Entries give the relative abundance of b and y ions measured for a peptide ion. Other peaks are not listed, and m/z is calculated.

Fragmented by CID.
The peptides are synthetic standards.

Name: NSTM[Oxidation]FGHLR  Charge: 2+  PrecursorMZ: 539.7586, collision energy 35
mass 964.467, RelativeIntensity 0.04, id y8
mass 904.398, RelativeIntensity 0.23, id b8
mass 877.435, RelativeIntensity 0.30, id y7
mass 791.314, RelativeIntensity 0.22, id b7
mass 776.387, RelativeIntensity 0.42, id y6
mass 654.255, RelativeIntensity 0.03, id b6
mass 629.352, RelativeIntensity 0.58, id y5
mass 597.234, RelativeIntensity 0.07, id b5
mass 482.737, RelativeIntensity 1.00, id y8++
mass 482.283, RelativeIntensity 1.00, id y4
mass 450.165, RelativeIntensity 0.11, id b4
mass 439.221, RelativeIntensity 0.86, id y7++
mass 425.262, RelativeIntensity 0.23, id y3
mass 396.161, RelativeIntensity 0.08, id b7++
mass 388.697, RelativeIntensity 0.09, id y6++
mass 315.180, RelativeIntensity 0.02, id y5++
mass 303.130, RelativeIntensity 0.03, id b3
mass 288.203, RelativeIntensity 0.22, id y2
mass 241.645, RelativeIntensity 0.02, id y4++
mass 202.082, RelativeIntensity 0.13, id b2
mass 175.119, RelativeIntensity 0.18, id y1

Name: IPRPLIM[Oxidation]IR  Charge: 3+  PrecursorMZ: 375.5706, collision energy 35
mass 837.502, RelativeIntensity 0.01, id b7
mass 758.459, RelativeIntensity 0.01, id y6
mass 690.466, RelativeIntensity 0.01, id b6
mass 661.407, RelativeIntensity 0.01, id y5
mass 577.382, RelativeIntensity 0.04, id b5
mass 548.323, RelativeIntensity 0.01, id y4
mass 506.310, RelativeIntensity 1.00, id y8++
mass 464.298, RelativeIntensity 0.01, id b4
mass 457.784, RelativeIntensity 0.09, id y7++
mass 435.238, RelativeIntensity 0.06, id y3
mass 419.254, RelativeIntensity 0.02, id b7++
mass 367.245, RelativeIntensity 0.01, id b3
mass 345.737, RelativeIntensity 0.02, id b6++
mass 289.195, RelativeIntensity 0.02, id b5++
mass 288.203, RelativeIntensity 0.02, id y2
mass 232.653, RelativeIntensity 0.01, id b4++
mass 218.123, RelativeIntensity 0.01, id y3++
mass 211.144, RelativeIntensity 0.01, id b2
mass 184.126, RelativeIntensity 0.01, id b3++
mass 175.119, RelativeIntensity 0.01, id y1

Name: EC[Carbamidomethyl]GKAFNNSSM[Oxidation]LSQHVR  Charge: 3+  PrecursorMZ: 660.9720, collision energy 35
mass 1570.662, RelativeIntensity 0.01, id b14
mass 1442.604, RelativeIntensity 0.02, id b13
mass 1355.572, RelativeIntensity 0.01, id b12
mass 1242.488, RelativeIntensity 0.01, id b11
mass 1174.563, RelativeIntensity 0.04, id y10
mass 1060.520, RelativeIntensity 0.19, id y9
mass 1008.420, RelativeIntensity 0.05, id b9
mass 973.488, RelativeIntensity 0.36, id y8
mass 926.433, RelativeIntensity 0.01, id y16++
mass 921.388, RelativeIntensity 0.07, id b8
mass 903.898, RelativeIntensity 0.35, id b16++
mass 886.456, RelativeIntensity 0.51, id y7
mass 846.418, RelativeIntensity 1.00, id y15++
mass 817.907, RelativeIntensity 0.09, id y14++
mass 807.345, RelativeIntensity 0.06, id b7
mass 785.835, RelativeIntensity 0.07, id b14++
mass 739.421, RelativeIntensity 0.57, id y6
mass 721.806, RelativeIntensity 0.21, id b13++
mass 718.341, RelativeIntensity 0.55, id y12++
mass 693.302, RelativeIntensity 0.05, id b6
mass 678.290, RelativeIntensity 0.03, id b12++
mass 644.807, RelativeIntensity 0.36, id y11++
mass 626.337, RelativeIntensity 0.93, id y5
mass 621.748, RelativeIntensity 0.06, id b11++
mass 587.785, RelativeIntensity 0.19, id y10++
mass 548.230, RelativeIntensity 0.04, id b10++
mass 546.234, RelativeIntensity 0.12, id b5
mass 539.305, RelativeIntensity 0.43, id y4
mass 530.764, RelativeIntensity 0.33, id y9++
mass 504.714, RelativeIntensity 0.06, id b9++
mass 487.248, RelativeIntensity 0.41, id y8++
mass 475.197, RelativeIntensity 0.03, id b4
mass 461.198, RelativeIntensity 0.02, id b8++
mass 443.732, RelativeIntensity 0.31, id y7++
mass 411.246, RelativeIntensity 0.44, id y3
mass 404.176, RelativeIntensity 0.01, id b7++
mass 370.214, RelativeIntensity 0.12, id y6++
mass 347.155, RelativeIntensity 0.03, id b6++
mass 347.102, RelativeIntensity 0.03, id b3
mass 313.672, RelativeIntensity 0.09, id y5++
mass 290.081, RelativeIntensity 0.08, id b2
mass 274.187, RelativeIntensity 0.20, id y2
mass 270.156, RelativeIntensity 0.01, id y4++
mass 238.102, RelativeIntensity 0.02, id b4++
mass 206.127, RelativeIntensity 0.05, id y3++

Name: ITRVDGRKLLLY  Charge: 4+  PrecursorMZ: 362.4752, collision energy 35
mass 798.458, RelativeIntensity 0.01, id b7
mass 642.357, RelativeIntensity 0.01, id b6
mass 633.406, RelativeIntensity 0.01, id b11++
mass 585.336, RelativeIntensity 0.02, id b5
mass 576.864, RelativeIntensity 0.12, id b10++
mass 538.827, RelativeIntensity 0.01, id y9++
mass 521.333, RelativeIntensity 0.01, id y4
mass 520.322, RelativeIntensity 0.02, id b9++
mass 489.293, RelativeIntensity 0.01, id y8++
mass 470.309, RelativeIntensity 0.01, id b4
mass 463.780, RelativeIntensity 0.01, id b8++
mass 445.270, RelativeIntensity 1.00, id y11+++
mass 431.779, RelativeIntensity 0.15, id y7++
mass 422.607, RelativeIntensity 0.13, id b11+++
mass 411.587, RelativeIntensity 0.05, id y10+++
mass 408.249, RelativeIntensity 0.01, id y3
mass 403.268, RelativeIntensity 0.01, id y6++
mass 399.733, RelativeIntensity 0.01, id b7++
mass 384.912, RelativeIntensity 0.02, id b10+++
mass 371.240, RelativeIntensity 0.01, id b3
mass 309.523, RelativeIntensity 0.01, id b8+++
mass 295.165, RelativeIntensity 0.01, id y2
mass 293.171, RelativeIntensity 0.01, id b5++
mass 288.188, RelativeIntensity 0.01, id y7+++
mass 235.658, RelativeIntensity 0.01, id b4++
mass 215.139, RelativeIntensity 0.01, id b2
mass 186.124, RelativeIntensity 0.01, id b3++
mass 182.081, RelativeIntensity 0.07, id y1

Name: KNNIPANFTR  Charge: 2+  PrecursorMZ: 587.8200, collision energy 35
mass 1046.538, RelativeIntensity 0.26, id y9
mass 1000.521, RelativeIntensity 0.01, id b9
mass 932.495, RelativeIntensity 0.11, id y8
mass 899.473, RelativeIntensity 0.01, id b8
mass 818.452, RelativeIntensity 0.07, id y7
mass 752.405, RelativeIntensity 0.01, id b7
mass 705.368, RelativeIntensity 1.00, id y6
mass 638.362, RelativeIntensity 0.01, id b6
mass 608.315, RelativeIntensity 0.02, id y5
mass 567.325, RelativeIntensity 0.01, id b5
mass 537.278, RelativeIntensity 0.01, id y4
mass 523.773, RelativeIntensity 0.01, id y9++
mass 470.272, RelativeIntensity 0.13, id b4
mass 466.751, RelativeIntensity 0.01, id y8++
mass 450.240, RelativeIntensity 0.01, id b8++
mass 423.235, RelativeIntensity 0.02, id y3
mass 376.706, RelativeIntensity 0.01, id b7++
mass 357.188, RelativeIntensity 0.01, id b3
mass 353.188, RelativeIntensity 0.01, id y6++
mass 319.685, RelativeIntensity 0.01, id b6++
mass 284.166, RelativeIntensity 0.01, id b5++
mass 276.167, RelativeIntensity 0.01, id y2
mass 243.145, RelativeIntensity 0.03, id b2
mass 175.119, RelativeIntensity 0.01, id y1

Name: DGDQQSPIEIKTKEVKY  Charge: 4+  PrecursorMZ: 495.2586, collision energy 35
mass 1137.651, RelativeIntensity 0.01, id y9
mass 1083.495, RelativeIntensity 0.01, id b10
mass 1008.609, RelativeIntensity 0.01, id y8
mass 970.411, RelativeIntensity 0.01, id b9
mass 903.486, RelativeIntensity 0.01, id y15++
mass 898.973, RelativeIntensity 0.01, id b16++
mass 895.525, RelativeIntensity 0.01, id y7
mass 841.369, RelativeIntensity 0.01, id b8
mass 834.926, RelativeIntensity 0.01, id b15++
mass 785.391, RelativeIntensity 0.01, id b14++
mass 781.943, RelativeIntensity 0.01, id y13++
mass 767.430, RelativeIntensity 0.01, id y6
mass 728.285, RelativeIntensity 0.05, id b7
mass 717.914, RelativeIntensity 0.14, id y12++
mass 674.398, RelativeIntensity 1.00, id y11++
mass 666.382, RelativeIntensity 0.02, id y5
mass 656.823, RelativeIntensity 0.02, id b12++
mass 631.232, RelativeIntensity 0.07, id b6
mass 625.871, RelativeIntensity 0.16, id y10++
mass 621.667, RelativeIntensity 0.12, id y16+++
mass 606.299, RelativeIntensity 0.03, id b11++
mass 602.660, RelativeIntensity 0.18, id y15+++
mass 599.651, RelativeIntensity 0.06, id b16+++
mass 569.329, RelativeIntensity 0.20, id y9++
mass 564.317, RelativeIntensity 0.07, id y14+++
mass 556.953, RelativeIntensity 0.01, id b15+++
mass 544.200, RelativeIntensity 0.10, id b5
mass 538.287, RelativeIntensity 0.13, id y4
mass 523.930, RelativeIntensity 0.03, id b14+++
mass 521.631, RelativeIntensity 0.05, id y13+++
mass 504.808, RelativeIntensity 0.05, id y8++
mass 480.916, RelativeIntensity 0.10, id b13+++
mass 449.934, RelativeIntensity 0.67, id y11+++
mass 448.266, RelativeIntensity 0.03, id y7++
mass 416.141, RelativeIntensity 0.05, id b4
mass 409.245, RelativeIntensity 0.05, id y3
mass 384.219, RelativeIntensity 0.02, id y6++
mass 379.889, RelativeIntensity 0.05, id y9+++
mass 336.874, RelativeIntensity 0.02, id y8+++
mass 333.695, RelativeIntensity 0.01, id y5++
mass 310.176, RelativeIntensity 0.02, id y2
mass 299.180, RelativeIntensity 0.01, id y7+++
mass 288.083, RelativeIntensity 0.03, id b3
mass 256.481, RelativeIntensity 0.01, id y6+++
mass 205.126, RelativeIntensity 0.01, id y3++
mass 182.081, RelativeIntensity 0.13, id y1
mass 173.056, RelativeIntensity 0.02, id b2

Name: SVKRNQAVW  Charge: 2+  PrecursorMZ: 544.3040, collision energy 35
mass 901.500, RelativeIntensity 0.07, id y7
mass 883.511, RelativeIntensity 0.18, id b8
mass 784.442, RelativeIntensity 0.26, id b7
mass 773.405, RelativeIntensity 0.08, id y6
mass 713.405, RelativeIntensity 0.10, id b6
mass 617.304, RelativeIntensity 0.01, id y5
mass 585.347, RelativeIntensity 0.03, id b5
mass 503.261, RelativeIntensity 0.01, id y4
mass 500.788, RelativeIntensity 0.01, id y8++
mass 471.304, RelativeIntensity 0.05, id b4
mass 451.254, RelativeIntensity 0.32, id y7++
mass 442.259, RelativeIntensity 1.00, id b8++
mass 392.725, RelativeIntensity 0.09, id b7++
mass 387.206, RelativeIntensity 0.05, id y6++
mass 375.203, RelativeIntensity 0.04, id y3
mass 357.206, RelativeIntensity 0.06, id b6++
mass 315.203, RelativeIntensity 0.01, id b3
mass 304.166, RelativeIntensity 0.12, id y2
mass 293.177, RelativeIntensity 0.02, id b5++
mass 236.156, RelativeIntensity 0.01, id b4++
mass 205.097, RelativeIntensity 0.13, id y1
mass 187.108, RelativeIntensity 0.07, id b2